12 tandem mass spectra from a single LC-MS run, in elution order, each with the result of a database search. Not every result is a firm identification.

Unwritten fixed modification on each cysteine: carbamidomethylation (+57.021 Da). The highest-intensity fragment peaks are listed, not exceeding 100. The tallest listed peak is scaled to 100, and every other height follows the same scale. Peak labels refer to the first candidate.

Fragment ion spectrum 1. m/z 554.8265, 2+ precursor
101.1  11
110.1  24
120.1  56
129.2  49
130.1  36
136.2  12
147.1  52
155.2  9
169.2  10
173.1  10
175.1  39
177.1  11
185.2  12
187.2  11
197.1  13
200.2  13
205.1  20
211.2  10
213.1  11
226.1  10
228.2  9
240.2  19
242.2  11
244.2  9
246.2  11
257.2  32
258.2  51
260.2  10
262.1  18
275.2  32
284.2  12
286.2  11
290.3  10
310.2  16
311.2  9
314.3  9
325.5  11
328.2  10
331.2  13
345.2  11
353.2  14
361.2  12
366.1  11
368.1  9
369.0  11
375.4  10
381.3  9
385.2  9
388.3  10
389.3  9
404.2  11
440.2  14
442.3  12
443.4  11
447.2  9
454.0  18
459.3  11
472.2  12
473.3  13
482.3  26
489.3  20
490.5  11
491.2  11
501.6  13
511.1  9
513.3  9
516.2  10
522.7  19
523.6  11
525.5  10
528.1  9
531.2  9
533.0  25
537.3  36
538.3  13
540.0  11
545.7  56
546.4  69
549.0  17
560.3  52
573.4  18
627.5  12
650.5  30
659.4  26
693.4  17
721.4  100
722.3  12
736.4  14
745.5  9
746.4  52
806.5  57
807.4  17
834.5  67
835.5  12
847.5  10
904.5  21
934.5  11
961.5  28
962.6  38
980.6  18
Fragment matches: no assignments
Suggested sequence: none found
Measured neutral mass: 1107.638 Da

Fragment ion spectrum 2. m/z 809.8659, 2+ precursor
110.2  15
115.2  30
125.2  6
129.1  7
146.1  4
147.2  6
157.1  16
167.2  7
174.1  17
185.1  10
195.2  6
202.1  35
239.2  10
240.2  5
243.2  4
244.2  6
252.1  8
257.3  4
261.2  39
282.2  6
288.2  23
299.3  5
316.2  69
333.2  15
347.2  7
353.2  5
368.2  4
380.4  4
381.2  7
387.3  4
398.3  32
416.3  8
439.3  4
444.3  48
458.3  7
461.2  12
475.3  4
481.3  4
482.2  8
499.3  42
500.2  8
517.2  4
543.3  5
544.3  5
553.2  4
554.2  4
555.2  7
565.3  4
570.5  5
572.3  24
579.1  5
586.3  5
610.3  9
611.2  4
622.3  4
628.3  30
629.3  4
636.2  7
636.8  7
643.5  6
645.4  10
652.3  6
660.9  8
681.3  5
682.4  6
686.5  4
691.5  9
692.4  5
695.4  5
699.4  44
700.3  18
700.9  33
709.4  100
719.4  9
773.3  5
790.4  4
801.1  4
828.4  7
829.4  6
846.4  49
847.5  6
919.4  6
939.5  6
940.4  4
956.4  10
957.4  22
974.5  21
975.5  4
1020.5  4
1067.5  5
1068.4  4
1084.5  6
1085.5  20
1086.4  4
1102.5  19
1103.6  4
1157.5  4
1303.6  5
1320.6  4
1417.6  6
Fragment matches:
y1: 147.2
y2: 261.2
y3: 398.3
y4: 499.3
y6: 699.4
y7: 846.4
y8: 974.5
y10: 1320.6
y10(2+): 660.9
y11: 1417.6
y11(2+): 709.4
b2: 202.1
b3: 299.3
b4: 517.2
b5: 645.4
b6: 773.3
y1-18: 129.1
y2-18: 243.2
y2-17: 244.2
y3-17: 381.2
y4-18: 481.3
y4-17: 482.2
y5-18: 610.3
y6-18: 681.3
y6-17: 682.4
y7-18: 828.4
y8-17: 957.4
y9-18: 1084.5
y9-17: 1085.5
y10-17: 1303.6
b2-17: 185.1
b3-17: 282.2
a2: 174.1
y5 or b5-17: 628.3
y9 or b9-18: 1102.5
immonium H: 110.2
y6 M+1: 700.3
y7 M+1: 847.5
y8 M+1: 975.5
y9-17 M+1: 1086.4
Suggested sequence: SNPW[Dioxidation]QQFAETHNK, good, 90%
PTMs: dioxidation on W4 | Molecular formula: C70H99N21O24 | Precursor error: +0.0 ppm | Explained intensity: 54% | Measured neutral mass: 1617.717 Da

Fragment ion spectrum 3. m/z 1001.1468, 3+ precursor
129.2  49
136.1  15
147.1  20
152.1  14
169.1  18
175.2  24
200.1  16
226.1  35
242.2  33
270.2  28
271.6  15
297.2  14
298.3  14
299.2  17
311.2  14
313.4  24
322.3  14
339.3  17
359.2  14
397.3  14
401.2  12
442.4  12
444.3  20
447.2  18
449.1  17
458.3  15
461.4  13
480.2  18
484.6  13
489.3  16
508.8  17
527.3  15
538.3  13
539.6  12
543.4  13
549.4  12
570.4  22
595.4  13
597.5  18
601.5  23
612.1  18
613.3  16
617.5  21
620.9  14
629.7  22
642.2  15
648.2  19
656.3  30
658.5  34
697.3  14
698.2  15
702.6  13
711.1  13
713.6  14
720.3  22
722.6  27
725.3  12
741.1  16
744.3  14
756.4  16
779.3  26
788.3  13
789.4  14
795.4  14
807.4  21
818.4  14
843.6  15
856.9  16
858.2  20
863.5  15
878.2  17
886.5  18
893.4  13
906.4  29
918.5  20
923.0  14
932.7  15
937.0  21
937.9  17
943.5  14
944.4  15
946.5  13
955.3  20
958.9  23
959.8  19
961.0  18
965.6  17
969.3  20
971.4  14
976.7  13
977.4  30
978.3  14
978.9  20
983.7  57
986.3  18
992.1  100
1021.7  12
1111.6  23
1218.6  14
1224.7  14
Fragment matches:
y1: 147.1
y6: 720.3
y7: 807.4
y8: 906.4
y16(2+): 843.6
b2: 242.2
b3: 339.3
b11: 1218.6
b12(2+): 658.5
y1-18: 129.2
a3: 311.2
b13(2+) or y14(2+): 722.6
y15(2+) or b14(2+): 779.3
y7-18 or a7: 789.4
Suggested sequence: LKPPHDESAENPQLPATPGDVSPEM[Oxidation]AEK at M+1, fair, 65%
Measured neutral mass: 3000.419 Da (M+1 peak)

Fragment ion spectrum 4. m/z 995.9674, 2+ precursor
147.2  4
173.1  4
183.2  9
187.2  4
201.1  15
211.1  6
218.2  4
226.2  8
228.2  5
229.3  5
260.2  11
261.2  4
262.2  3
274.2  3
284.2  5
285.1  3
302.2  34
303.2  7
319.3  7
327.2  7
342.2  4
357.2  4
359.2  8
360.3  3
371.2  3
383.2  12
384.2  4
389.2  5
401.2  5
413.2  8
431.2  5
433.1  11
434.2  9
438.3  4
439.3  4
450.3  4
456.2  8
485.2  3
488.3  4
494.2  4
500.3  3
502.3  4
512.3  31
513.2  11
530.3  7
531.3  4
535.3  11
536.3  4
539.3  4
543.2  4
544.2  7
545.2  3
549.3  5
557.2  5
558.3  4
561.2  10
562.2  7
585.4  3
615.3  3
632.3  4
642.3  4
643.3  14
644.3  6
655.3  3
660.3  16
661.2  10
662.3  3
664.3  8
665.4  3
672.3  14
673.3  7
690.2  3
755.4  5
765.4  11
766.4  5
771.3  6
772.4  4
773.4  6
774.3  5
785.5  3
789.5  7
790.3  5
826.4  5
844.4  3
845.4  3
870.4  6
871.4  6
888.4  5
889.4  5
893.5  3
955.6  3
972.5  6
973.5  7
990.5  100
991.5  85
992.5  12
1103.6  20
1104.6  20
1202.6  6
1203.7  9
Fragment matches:
y1: 147.2
y2: 218.2
y3: 319.3
y4: 434.2
y5: 535.3
y6: 664.3
y7: 765.4
y8: 893.5
y9: 990.5
y10: 1103.6
y11: 1202.6
b4: 401.2
b5: 530.3
b6: 661.2
b7: 789.5
b8: 888.4
y3-17: 302.2
y9-18: 972.5
b2-18: 211.1
b3-17: 327.2
b4-18: 383.2
b5-18: 512.3
b6-18: 643.3
b7-18: 771.3
b8-18: 870.4
a5: 502.3
a2 or y2-17: 201.1
y5 M+1: 536.3
b6 M+1: 662.3
y6 M+1: 665.4
y7 M+1: 766.4
Suggested sequence: EVN[Deamidated]GEMQVIPQTETDTAK, firm, 98%
PTMs: deamidation on N3 | Molecular formula: C82H135N21O34S | Precursor error: +0.1 ppm | Explained intensity: 44% | Measured neutral mass: 1989.920 Da

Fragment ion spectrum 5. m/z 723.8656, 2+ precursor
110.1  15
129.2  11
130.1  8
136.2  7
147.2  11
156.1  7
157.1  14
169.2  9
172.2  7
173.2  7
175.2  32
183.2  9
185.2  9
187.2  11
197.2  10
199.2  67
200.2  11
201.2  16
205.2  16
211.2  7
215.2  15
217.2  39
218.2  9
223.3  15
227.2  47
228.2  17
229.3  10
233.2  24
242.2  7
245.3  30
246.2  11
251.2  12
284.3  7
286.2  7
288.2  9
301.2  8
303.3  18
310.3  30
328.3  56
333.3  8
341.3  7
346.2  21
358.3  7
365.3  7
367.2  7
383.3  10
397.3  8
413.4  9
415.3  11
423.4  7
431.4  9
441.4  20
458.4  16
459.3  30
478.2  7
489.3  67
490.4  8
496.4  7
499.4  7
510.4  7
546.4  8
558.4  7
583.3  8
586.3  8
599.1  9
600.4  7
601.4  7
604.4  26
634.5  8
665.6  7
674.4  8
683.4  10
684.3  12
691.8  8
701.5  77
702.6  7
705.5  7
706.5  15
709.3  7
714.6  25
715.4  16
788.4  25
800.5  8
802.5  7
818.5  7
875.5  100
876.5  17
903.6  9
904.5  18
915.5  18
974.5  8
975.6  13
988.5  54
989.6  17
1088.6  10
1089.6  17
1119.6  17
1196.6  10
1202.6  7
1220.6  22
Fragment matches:
y1: 175.2
y2: 303.3
y4: 489.3
y5: 604.4
y6: 701.5
y7: 788.4
y8: 875.5
y9: 988.5
y10: 1119.6
y11: 1220.6
b2: 227.2
b3: 328.3
b4: 459.3
y1-18: 157.1
y2-17: 286.2
y5-18: 586.3
y6-18: 683.4
y11-18: 1202.6
b3-18: 310.3
b4-18: 441.4
a2: 199.2
a4: 431.4
y4 M+1: 490.4
y6 M+1: 702.6
y8 M+1: 876.5
y9 M+1: 989.6
Suggested sequence: LITMLSSPN[Deamidated]GEQR, firm, 98%
PTMs: deamidation on N9 | Molecular formula: C60H103N17O22S | Precursor error: -1.2 ppm | Explained intensity: 49% | Measured neutral mass: 1445.717 Da

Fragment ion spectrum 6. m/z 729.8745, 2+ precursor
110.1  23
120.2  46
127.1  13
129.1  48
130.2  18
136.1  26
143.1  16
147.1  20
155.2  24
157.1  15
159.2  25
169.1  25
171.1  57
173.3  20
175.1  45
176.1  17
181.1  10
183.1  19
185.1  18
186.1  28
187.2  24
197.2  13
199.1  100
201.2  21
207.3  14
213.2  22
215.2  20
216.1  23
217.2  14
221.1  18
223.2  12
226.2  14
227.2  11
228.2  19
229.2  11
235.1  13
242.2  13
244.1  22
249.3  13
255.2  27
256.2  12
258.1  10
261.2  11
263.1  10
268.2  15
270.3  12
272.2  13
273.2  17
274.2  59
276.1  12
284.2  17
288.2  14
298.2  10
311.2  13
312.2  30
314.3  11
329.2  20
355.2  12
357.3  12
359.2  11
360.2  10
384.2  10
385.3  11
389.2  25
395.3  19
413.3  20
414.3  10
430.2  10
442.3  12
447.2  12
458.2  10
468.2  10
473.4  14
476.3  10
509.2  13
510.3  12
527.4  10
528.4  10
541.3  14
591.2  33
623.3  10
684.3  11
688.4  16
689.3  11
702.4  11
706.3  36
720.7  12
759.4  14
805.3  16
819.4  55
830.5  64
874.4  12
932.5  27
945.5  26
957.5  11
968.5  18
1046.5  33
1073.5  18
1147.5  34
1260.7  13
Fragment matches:
y1: 175.1
y2: 274.2
y3: 389.2
y5: 591.2
y6: 706.3
y7: 819.4
y8: 932.5
y9: 1046.5
y10: 1147.5
y11: 1260.7
b2: 199.1
b3: 312.2
b4: 413.3
b5: 527.4
y1-18: 157.1
y6-18: 688.4
b2-18: 181.1
b4-18: 395.3
b5-18: 509.2
a2: 171.1
a3: 284.2
a4: 385.3
Suggested sequence: [Delta:H(2)C(2)]-TALTNLLDSDDVR, good, 85%
PTMs: an acetaldehyde adduct on the N-terminus | Precursor error: -1.2 ppm | Explained intensity: 34% | Measured neutral mass: 1457.734 Da

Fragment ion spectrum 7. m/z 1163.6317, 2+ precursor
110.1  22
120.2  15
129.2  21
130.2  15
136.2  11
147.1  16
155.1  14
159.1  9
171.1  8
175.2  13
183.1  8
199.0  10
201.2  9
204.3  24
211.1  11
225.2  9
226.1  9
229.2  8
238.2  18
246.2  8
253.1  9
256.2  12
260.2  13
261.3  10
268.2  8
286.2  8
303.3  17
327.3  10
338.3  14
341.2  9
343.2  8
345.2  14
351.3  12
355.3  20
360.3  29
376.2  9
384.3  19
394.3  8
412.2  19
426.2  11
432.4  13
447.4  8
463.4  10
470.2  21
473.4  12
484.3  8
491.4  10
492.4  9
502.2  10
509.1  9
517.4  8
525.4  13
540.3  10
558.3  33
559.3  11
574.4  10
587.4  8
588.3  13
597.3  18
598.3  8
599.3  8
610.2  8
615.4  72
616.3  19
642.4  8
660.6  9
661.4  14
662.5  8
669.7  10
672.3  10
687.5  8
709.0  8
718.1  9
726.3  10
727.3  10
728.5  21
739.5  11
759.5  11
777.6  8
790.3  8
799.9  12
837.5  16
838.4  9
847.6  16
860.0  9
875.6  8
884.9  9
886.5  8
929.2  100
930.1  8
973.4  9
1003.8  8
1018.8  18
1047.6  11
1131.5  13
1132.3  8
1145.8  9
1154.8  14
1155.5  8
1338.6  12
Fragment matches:
y1: 147.1
y2: 204.3
y3: 303.3
y4: 360.3
y6: 558.3
y7: 615.4
y8: 728.5
y9: 875.6
y18(2+): 929.2
b2: 155.1
b3: 268.2
b4: 355.3
b5: 470.2
b8: 837.5
b10: 1047.6
y1-18: 129.2
y3-17: 286.2
y4-17: 343.2
y6-18: 540.3
a4: 327.3
precursor-18(2+): 1154.8
immonium F: 120.2
y6 M+1: 559.3
y7 M+1: 616.3
b8 M+1: 838.4
Suggested sequence: [Delta:H(2)C(2)]-AGLSDPNRPIGSFLFLGPTGVGK, good, 85%
PTMs: an acetaldehyde adduct on the N-terminus | Precursor error: +0.3 ppm | Explained intensity: 40% | Measured neutral mass: 2325.249 Da

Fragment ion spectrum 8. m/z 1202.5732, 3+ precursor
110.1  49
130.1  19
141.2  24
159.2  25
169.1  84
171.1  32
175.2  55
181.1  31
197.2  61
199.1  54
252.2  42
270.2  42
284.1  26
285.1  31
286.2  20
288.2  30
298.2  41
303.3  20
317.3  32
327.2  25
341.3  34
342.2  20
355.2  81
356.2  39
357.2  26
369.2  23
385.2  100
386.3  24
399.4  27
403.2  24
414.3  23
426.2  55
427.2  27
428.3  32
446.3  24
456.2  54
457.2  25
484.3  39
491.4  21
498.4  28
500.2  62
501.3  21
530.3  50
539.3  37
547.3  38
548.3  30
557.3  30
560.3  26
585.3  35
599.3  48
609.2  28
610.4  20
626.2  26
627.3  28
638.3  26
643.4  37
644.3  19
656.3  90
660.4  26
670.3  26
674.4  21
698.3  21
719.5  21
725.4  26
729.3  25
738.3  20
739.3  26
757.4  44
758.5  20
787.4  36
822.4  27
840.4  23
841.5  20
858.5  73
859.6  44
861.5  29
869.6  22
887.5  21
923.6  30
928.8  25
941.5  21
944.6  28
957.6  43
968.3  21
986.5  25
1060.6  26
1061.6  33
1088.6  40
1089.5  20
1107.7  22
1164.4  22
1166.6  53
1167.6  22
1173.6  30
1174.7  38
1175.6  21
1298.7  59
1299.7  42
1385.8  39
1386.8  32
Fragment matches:
y1: 175.2
y2: 303.3
y4: 530.3
y5: 643.4
y6: 757.4
y7: 858.5
y8: 957.6
y9: 1088.6
y11: 1298.7
y12: 1385.8
y15(2+): 928.8
y19(2+): 1164.4
b2: 197.2
b3: 298.2
b4: 369.2
b5: 484.3
b6: 599.3
b7: 656.3
b7-18: 638.3
b8-18: 725.4
a2: 169.1
a3: 270.2
immonium H: 110.1
immonium W: 159.2
y5 M+1: 644.3
y6 M+1: 758.5
y7 M+1: 859.6
y9 M+1: 1089.5
y11 M+1: 1299.7
y12 M+1: 1386.8
Suggested sequence: VPTADDGSYCVLNWGNHFWSPIMVTNINIQR at M+1, tentative, 50% or VPTADDGSYCVLNWGN[Deamidated]HFWSPIMVTNINIQR, speculative, 30% or VPTADDGSYCVLN[Deamidated]WGNHFWSPIMVTNINIQR, speculative, 5%
Measured neutral mass: 3604.698 Da (M+1 peak)

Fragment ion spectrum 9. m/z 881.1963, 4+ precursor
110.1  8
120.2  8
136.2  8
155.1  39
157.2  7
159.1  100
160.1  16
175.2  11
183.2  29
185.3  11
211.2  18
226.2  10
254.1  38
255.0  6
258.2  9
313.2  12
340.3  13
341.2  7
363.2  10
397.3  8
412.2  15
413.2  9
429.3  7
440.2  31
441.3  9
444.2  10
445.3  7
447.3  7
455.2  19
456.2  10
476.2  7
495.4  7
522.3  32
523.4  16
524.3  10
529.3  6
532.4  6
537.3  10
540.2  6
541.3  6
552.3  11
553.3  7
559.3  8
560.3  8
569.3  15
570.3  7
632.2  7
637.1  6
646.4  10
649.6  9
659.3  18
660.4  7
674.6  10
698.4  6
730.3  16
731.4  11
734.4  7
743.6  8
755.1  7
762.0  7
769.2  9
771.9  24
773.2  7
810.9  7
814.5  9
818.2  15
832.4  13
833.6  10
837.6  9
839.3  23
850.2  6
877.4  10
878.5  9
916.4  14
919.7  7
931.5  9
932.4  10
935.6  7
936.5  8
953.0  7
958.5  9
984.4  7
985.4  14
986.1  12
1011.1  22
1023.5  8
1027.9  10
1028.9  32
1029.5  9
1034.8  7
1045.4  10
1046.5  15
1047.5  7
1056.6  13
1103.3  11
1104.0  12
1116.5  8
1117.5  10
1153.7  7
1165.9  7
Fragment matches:
y1: 175.2
y4: 522.3
y5: 659.3
y6: 730.3
y7: 916.4
y8: 1045.4
y9: 1116.5
y18(2+): 1046.5
y19(2+): 1103.3
b2: 155.1
b3: 254.1
b4: 440.2
b5: 537.3
a3: 226.2
a4: 412.2
immonium H: 110.1
immonium Y: 136.2
immonium W: 159.1
b4 M+1: 441.3
y5 M+1: 660.4
Suggested sequence: [Delta:H(2)C(2)]-AGVWPLEDNPLVNAPHIQSELVAEWAHPYSR, good, 90%
PTMs: an acetaldehyde adduct on the N-terminus | Precursor error: +0.9 ppm | Explained intensity: 33% | Measured neutral mass: 3520.756 Da

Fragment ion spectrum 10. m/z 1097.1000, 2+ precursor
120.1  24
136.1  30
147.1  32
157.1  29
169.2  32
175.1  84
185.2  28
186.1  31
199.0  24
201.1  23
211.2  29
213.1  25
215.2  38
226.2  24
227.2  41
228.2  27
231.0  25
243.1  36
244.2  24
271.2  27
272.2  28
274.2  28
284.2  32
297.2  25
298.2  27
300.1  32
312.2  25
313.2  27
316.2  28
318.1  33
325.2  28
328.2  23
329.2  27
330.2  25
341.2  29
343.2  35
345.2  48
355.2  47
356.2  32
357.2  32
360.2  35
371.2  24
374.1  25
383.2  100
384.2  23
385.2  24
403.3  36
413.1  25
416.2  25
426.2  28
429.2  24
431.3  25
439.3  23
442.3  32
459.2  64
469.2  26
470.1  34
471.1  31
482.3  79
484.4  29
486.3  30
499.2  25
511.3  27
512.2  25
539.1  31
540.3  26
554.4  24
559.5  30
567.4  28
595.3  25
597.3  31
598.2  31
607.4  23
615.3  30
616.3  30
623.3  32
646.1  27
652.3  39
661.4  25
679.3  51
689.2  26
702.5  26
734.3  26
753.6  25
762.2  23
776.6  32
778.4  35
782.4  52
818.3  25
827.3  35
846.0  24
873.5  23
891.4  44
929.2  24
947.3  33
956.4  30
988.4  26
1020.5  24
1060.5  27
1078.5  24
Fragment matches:
y1: 175.1
y2: 272.2
y3: 371.2
y4: 442.3
y7: 782.4
b3: 383.2
b4: 482.3
b5: 595.3
b6: 652.3
y1-18: 157.1
a2: 227.2
a3: 355.2
a5: 567.4
immonium F: 120.1
b3 M+1: 384.2
Suggested sequence: [Acetyl]-IVQVIGAVVDVEFPQDAVPR, good, 90%
PTMs: acetylation on the N-terminus | Molecular formula: C100H161N25O30 | Precursor error: +0.6 ppm | Explained intensity: 21% | Measured neutral mass: 2192.185 Da

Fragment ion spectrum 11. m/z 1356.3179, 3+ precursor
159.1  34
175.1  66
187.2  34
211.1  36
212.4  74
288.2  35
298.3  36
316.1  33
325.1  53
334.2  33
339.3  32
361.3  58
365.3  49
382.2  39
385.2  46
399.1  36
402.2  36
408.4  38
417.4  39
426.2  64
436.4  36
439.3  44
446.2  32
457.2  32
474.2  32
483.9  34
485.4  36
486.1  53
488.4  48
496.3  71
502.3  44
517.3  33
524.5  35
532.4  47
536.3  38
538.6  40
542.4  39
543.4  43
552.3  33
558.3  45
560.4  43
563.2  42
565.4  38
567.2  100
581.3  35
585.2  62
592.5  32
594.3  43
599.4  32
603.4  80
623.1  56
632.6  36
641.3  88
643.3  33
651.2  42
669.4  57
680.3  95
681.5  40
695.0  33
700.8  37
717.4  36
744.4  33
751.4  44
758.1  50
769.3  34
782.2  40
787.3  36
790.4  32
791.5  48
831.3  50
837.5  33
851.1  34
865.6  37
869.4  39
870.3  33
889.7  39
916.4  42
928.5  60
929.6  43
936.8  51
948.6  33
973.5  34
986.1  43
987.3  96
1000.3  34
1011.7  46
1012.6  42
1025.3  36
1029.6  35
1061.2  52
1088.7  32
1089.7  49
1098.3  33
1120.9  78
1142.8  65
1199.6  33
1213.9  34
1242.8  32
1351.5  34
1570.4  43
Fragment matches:
y1: 175.1
y5: 603.4
y7: 831.3
y8: 928.5
y18(2+): 987.3
y21(2+): 1120.9
y22(2+): 1213.9
b3: 325.1
b4: 426.2
b8: 1000.3
immonium W: 159.1
y8 M+1: 929.6
Suggested sequence: PNITWCDLPEDVSLWPGLPLSLSGDEVM[Oxidation]PLDYHAGR at M+1, fair, 70%
Measured neutral mass: 4065.932 Da (M+1 peak)

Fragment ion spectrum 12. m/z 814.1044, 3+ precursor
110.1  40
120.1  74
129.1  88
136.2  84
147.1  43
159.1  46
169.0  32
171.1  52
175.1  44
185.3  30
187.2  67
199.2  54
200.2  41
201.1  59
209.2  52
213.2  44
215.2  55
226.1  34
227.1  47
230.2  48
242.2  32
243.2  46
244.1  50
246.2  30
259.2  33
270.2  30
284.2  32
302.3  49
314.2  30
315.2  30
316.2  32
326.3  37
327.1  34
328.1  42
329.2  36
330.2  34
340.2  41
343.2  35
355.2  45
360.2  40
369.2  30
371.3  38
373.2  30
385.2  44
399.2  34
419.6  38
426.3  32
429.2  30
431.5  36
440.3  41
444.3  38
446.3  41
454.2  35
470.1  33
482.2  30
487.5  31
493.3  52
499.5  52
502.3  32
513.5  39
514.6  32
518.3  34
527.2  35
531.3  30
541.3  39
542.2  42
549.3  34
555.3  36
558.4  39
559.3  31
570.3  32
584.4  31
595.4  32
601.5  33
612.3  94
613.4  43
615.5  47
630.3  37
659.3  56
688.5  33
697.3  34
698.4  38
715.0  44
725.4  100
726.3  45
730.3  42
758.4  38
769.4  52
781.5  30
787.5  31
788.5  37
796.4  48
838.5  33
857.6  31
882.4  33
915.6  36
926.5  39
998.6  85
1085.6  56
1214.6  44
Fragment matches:
y1: 147.1
y4: 360.2
y7: 659.3
y8: 788.5
y10: 998.6
y11: 1085.6
y12: 1214.6
b2: 227.1
b3: 355.2
b4: 426.3
b5: 541.3
b6: 612.3
b7: 725.4
b8: 838.5
y1-18: 129.1
b6 M+1: 613.4
b7 M+1: 726.3
Suggested sequence: [Acetyl]-IAQADALLM[Oxidation]QLESPLESVLAAAK, good, 90%
PTMs: acetylation on the N-terminus and oxidation on M9 | Molecular formula: C107H182N26O36S | Precursor error: -0.7 ppm | Explained intensity: 22% | Measured neutral mass: 2439.291 Da

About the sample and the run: Organism(s): Salmonella phage SPN3US. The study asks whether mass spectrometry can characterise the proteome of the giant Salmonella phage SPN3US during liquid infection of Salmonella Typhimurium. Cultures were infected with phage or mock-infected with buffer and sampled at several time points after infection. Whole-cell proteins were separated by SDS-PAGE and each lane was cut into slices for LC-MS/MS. Sample details: material: cells; medium: M9CA medium with glucose. Proteolysis was carried out with trypsin. Data acquired on Orbitrap Fusion Lumos. Fragment tolerance: 0.5 m/z.